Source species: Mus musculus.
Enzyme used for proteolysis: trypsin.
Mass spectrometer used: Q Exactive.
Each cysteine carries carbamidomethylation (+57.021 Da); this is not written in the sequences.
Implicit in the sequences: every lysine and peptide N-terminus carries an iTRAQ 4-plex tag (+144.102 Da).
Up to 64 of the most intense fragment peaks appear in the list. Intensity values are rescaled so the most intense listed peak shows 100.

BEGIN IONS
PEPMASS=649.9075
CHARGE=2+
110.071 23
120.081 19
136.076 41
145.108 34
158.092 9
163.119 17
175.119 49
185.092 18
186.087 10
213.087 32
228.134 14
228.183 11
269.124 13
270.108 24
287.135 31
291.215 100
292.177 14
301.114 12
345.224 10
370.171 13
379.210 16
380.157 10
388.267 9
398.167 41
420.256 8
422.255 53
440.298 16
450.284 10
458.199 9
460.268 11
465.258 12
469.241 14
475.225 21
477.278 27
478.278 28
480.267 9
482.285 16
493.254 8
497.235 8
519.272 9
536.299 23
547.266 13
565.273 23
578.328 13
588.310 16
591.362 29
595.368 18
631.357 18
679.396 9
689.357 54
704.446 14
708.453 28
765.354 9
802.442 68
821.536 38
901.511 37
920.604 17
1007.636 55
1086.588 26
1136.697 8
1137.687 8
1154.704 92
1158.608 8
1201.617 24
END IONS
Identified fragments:
- y1, 175.119
- y3, 345.224
- y4, 482.285
- y5, 595.368
- y6, 708.453
- y7, 821.536
- y8, 920.604
- y9, 1007.636
- b1, 292.177
- b2, 379.210
- b3, 478.278
- b4, 591.362
- b5, 704.446
- y1-NH3, 158.092
- y4-NH3, 465.258
- b3-H2O, 460.268
- a3, 450.284
- imm(H), 110.071
- imm(F), 120.081
- intact tag, 145.108
Call: FSVLLLHGIR
Estimated confidence: near certain, 99%
Modified residues: only the fixed ones; Chemical formula: C59[13C]3H103N16[15N]O13; Monoisotopic mass: 1297.7992 Da; Error: +0.9 ppm; Share of listed intensity explained: 30%; Bond coverage: 8 of 9; Taxon: Mus musculus; Stretches of unproven order: G8-I9